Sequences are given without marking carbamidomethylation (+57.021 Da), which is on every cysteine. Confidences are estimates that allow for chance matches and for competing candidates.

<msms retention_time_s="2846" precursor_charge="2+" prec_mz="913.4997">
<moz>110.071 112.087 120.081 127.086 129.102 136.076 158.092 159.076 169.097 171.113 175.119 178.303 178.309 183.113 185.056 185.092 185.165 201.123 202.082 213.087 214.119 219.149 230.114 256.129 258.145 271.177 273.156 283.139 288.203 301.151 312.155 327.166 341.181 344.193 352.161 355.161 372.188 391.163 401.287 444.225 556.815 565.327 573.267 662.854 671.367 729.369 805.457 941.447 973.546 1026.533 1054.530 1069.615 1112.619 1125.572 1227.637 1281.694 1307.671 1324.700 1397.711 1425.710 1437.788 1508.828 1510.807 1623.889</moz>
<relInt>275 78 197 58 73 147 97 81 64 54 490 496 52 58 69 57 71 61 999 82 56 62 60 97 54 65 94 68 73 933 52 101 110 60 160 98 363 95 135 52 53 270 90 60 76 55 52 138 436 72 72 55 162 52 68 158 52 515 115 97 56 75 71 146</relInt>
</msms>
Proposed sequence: SNVAIPDRPAFQELIR (99%)
Mods: none
Monoisotopic mass: 1824.9846 Da
Precursor mass error: +0.1 ppm
Explained intensity: 68%
Bonds covered: 10 of 15
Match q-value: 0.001
Termini: one end was not made by the enzyme
Order not shown by the fragments: S1-N2, P6-D7, P9-A10, F11-E13
Identified fragments:
175.119  y(1)
288.203  y(2)
401.287  y(3)
805.457  y(6)
973.546  y(8)
565.327  y(9)^2+
671.367  y(11)^2+
202.082  b(2)
301.151  b(3)
372.188  b(4)
1425.710  b(13)
158.092  y(1)-NH3
271.177  y(2)-NH3
1112.619  y(9)-NH3
556.815  y(9)-NH3^2+
1227.637  y(10)-NH3
1324.700  y(11)-NH3
662.854  y(11)-NH3^2+
1437.788  y(12)-NH3
1508.828  y(13)-NH3
185.056  b(2)-NH3
283.139  b(3)-H2O
355.161  b(4)-NH3
273.156  a(3)
344.193  a(4)
1397.711  a(13)
169.097  PA internal
171.113  VA internal
185.092  PD-CO internal
213.087  PD internal
214.119  NV internal
444.225  PAFQ internal
573.267  PAFQE internal
112.087  Imm-R-NH3
120.081  Imm-F

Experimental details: Organism of origin: Scylla paramamosain. The protease here was trypsin. The instrument in this experiment was Orbitrap Fusion Lumos; ions were fragmented by HCD.